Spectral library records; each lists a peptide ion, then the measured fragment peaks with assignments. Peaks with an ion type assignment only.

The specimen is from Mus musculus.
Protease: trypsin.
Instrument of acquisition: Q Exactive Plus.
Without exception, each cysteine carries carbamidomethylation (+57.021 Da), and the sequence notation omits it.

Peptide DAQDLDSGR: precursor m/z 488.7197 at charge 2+
84.045	39	Imm-Q-NH3
86.097	100	Imm-L/I
88.039	19	a1
101.071	64	Imm-Q
112.087	16	Imm-R-NH3
158.092	22	y1-NH3
159.076	82	a2
175.119	70	y1
187.071	42	b2
215.114	22	y2-NH3
232.138	15	y2
297.117	13	b3-H2O
315.127	6	b3
319.172	55	y3
386.682	37	y7-H2O^2+
434.199	53	y4
547.283	44	y5
662.309	56	y6
Confidence: 99%

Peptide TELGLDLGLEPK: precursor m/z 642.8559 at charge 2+
102.055	4	Imm-E
129.102	7	y1-H2O
130.085	1	y1-NH3
143.117	3	internal LG-CO
147.112	6	y1
171.113	7	internal LG
203.102	78	a2
213.086	4	b2-H2O
226.156	6	y2-H2O
231.097	100	b2
244.165	42	y2
284.196	2	internal LGL
286.139	8	internal GLD
300.153	1	internal ELG
326.169	2	b3-H2O
344.180	4	b3
355.196	19	y3-H2O
373.206	8	y3
383.191	2	b4-H2O
399.223	11	internal LGLD
401.201	5	b4
413.239	2	internal ELGL
486.290	6	y4
543.313	19	y5
656.396	22	y6
771.422	28	y7
884.502	10	y8
941.527	49	y9
1054.610	34	y10
Confidence: 99%

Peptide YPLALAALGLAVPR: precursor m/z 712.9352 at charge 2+
136.076	67	Imm-Y
175.118	9	y1
183.148	18	internal PL-CO
185.128	10	internal LA
211.144	40	internal PL
233.128	30	a2
261.123	51	b2
272.170	12	y2
282.180	57	internal PLA
356.195	10	b3-H2O
374.207	9	b3
445.243	41	b4
612.382	43	y6
725.464	43	y7
796.502	54	y8
867.541	100	y9
980.634	64	y10
1051.668	65	y11
1164.747	54	y12
Confidence: 99%

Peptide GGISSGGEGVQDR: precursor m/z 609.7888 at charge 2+
86.097	100	Imm-L/I
101.071	5	Imm-Q
102.055	7	Imm-E
115.050	2	b2
147.076	6	internal SS-CO
157.060	2	internal SS-H2O
175.070	3	internal SS
175.119	22	y1
183.113	3	internal IS-H2O
200.138	5	a3
201.123	13	internal IS
228.133	14	b3
258.144	6	internal GIS
289.115	3	internal SSGG
290.145	6	y2
297.155	3	b4-H2O
315.165	8	b4
384.188	2	b5-H2O
401.181	3	y3-NH3
418.203	7	y3
574.294	28	y5
703.331	6	y6
760.353	19	y7
817.377	44	y8
886.391	2	y9-H2O
904.410	42	y9
973.432	5	y10-H2O
991.441	47	y10
Confidence: 99%

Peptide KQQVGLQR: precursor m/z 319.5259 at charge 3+
72.081	100	Imm-V
84.045	25	Imm-Q-NH3
84.081	37	Imm-K-NH3
86.097	94	Imm-L/I
101.071	15	Imm-Q
101.108	5	a1
112.087	8	Imm-R-NH3
120.081	21	b2-H2O^2+
158.092	9	y1-NH3
175.119	46	y1
239.150	4	b2-H2O
240.134	4	b2-NH3
257.160	14	b2
286.150	18	y2-NH3
303.177	42	y2
367.208	9	b3-H2O
368.191	8	b3-NH3
385.218	28	b3
416.262	23	y3
456.251	6	y4-NH3
473.282	60	y4
Confidence: 99%